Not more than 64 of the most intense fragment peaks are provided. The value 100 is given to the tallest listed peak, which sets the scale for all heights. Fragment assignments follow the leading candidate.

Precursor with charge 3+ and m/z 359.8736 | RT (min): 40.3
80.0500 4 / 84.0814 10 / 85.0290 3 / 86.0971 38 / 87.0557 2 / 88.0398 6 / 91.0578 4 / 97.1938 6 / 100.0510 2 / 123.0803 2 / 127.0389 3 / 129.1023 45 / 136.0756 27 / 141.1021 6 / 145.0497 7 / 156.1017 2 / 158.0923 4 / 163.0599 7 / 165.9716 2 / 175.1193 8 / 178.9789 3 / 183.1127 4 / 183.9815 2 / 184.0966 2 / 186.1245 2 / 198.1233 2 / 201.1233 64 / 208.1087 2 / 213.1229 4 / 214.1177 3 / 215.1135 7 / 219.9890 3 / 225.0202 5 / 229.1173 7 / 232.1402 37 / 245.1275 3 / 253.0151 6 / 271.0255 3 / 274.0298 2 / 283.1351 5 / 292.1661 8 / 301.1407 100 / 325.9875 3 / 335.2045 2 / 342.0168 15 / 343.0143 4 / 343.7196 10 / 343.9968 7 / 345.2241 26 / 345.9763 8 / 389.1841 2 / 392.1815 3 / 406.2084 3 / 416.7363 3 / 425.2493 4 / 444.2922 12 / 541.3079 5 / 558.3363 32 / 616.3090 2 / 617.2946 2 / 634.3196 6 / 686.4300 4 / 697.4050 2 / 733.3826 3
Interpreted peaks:
ion	m/z
immonium K-NH3	84.08
immonium L/I	86.10
immonium N	87.06
a1	88.04
immonium Y	136.08
y1-NH3	158.09
y1	175.12
NV-CO internal	186.12
a2	201.12
NV internal	214.12
y2-NH3	215.11
b2	229.12
y2	232.14
YK internal	292.17
y6-NH3++	335.20
y6++	343.72
y3	345.22
b3	392.18
YKN internal	406.21
y7-NH3++	416.74
y7++	425.25
y4	444.29
y5-NH3	541.31
y5	558.34
b5-H2O	616.31
b5-NH3	617.29
b5	634.32
y6	686.43
b6	733.38
Proposed sequence: DLYKNVLGR, almost certain
Mods: none
Chemical formula: C48H80N14O14
Calculated monoisotopic mass: 1076.5978 Da
Precursor error: +1.0 ppm
Share of listed intensity explained: 55%
Bonds covered: 7 of 8
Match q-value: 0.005
Neutral mass: 1076.599 Da
Termini: one end was not made by the enzyme
Order not shown by the fragments: D1-L2

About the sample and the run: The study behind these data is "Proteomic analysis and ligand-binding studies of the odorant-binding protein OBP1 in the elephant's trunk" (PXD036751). Biological source: Loxodonta africana. Protease: trypsin. Fragmentation: HCD; instrument: Q Exactive Plus.